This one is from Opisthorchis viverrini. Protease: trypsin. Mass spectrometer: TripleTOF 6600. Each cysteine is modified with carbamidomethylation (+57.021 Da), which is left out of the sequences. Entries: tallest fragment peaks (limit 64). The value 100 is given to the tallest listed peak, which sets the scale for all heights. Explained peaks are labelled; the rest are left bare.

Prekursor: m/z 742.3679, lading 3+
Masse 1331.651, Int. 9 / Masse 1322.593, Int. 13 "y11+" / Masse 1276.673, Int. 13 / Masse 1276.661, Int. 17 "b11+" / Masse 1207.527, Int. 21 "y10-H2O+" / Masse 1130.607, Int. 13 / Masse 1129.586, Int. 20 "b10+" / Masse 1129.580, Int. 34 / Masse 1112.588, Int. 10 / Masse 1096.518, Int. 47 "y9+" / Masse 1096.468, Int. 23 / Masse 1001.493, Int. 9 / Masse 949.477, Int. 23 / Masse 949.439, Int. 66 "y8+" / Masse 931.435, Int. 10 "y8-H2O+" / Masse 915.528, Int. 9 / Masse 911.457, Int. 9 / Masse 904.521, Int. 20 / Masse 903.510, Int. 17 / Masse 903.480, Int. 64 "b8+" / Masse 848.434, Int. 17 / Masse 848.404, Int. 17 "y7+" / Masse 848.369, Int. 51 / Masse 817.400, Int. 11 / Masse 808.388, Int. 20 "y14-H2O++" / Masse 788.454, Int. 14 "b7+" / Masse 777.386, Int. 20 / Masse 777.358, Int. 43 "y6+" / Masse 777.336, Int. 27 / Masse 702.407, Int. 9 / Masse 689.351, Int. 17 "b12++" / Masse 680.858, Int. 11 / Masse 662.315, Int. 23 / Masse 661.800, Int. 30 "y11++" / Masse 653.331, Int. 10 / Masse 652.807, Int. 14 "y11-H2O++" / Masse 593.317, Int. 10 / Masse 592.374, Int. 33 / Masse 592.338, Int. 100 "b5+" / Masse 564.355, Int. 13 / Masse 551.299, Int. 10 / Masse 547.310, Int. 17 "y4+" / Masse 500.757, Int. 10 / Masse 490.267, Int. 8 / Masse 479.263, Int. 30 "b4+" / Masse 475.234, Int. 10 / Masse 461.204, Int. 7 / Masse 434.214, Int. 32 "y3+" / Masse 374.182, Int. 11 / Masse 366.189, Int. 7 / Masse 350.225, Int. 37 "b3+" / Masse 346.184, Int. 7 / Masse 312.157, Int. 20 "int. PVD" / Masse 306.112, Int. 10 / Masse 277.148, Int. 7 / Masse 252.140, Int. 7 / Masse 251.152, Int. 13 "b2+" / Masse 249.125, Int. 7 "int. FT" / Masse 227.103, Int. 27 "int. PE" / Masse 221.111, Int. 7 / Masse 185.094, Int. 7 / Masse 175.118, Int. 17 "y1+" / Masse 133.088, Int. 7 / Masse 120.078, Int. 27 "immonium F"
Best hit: LHVEIPVDPEFTADDLCVR
Posterior probability: 99%
Elemental formula: C98H153N25O32S | Precursor mass error: -0.7 ppm | Explained intensity: 58% | Observed mass: 2224.082 Da | Stretches of unproven order: L1-H2, P6-V7, P9-E10, C17-V18